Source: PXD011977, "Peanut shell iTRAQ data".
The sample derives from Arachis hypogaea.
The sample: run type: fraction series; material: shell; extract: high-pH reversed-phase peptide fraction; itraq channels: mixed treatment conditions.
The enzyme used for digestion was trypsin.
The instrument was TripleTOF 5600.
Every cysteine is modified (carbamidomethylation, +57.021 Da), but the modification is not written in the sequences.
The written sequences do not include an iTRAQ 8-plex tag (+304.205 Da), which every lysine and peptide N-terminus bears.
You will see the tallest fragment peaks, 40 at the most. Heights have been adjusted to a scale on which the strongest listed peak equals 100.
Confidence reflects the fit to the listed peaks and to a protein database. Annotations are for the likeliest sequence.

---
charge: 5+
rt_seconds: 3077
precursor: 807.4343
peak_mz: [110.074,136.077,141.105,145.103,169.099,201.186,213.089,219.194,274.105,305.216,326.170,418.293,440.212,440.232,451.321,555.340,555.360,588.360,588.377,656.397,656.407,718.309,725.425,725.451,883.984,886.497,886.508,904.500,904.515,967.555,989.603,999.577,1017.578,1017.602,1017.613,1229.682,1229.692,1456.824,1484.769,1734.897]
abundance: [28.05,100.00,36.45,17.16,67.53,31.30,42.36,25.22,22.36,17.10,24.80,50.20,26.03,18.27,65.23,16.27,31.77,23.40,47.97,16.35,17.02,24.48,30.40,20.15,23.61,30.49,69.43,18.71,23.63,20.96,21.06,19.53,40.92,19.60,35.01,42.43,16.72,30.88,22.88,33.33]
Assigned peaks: y_1 +K 451.321; y_2 +H 588.377; y_3 +H 725.425; y_5 +EI 967.555; y_10 1484.769; b_1 +L 418.293; b_2 +H 555.360; b_3 +T 656.407; b_5 +FT 904.515; b_6 +L 1017.602; b_8 +PD 1229.682; b_10 +LN 1456.824; b_12 +YD 1734.897; b_5-H2O 886.508; b_6-H2O 999.577; a_6 989.603; PA internal 169.099; SGE internal 274.105; LPD internal 326.170; PDLN internal 440.212; Imm-H 110.074; Imm-Y 136.077
Best hit: LHTFTLPDLNYDYGALEPAISGEIMEIHHK [probable]
PTMs: only the fixed ones; Calculated mass: 4032.0916 Da; Precursor error: +10.8 ppm; Intensity explained: 64%; Bonds covered: 13 of 29; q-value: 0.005; Observed mass: 4032.135 Da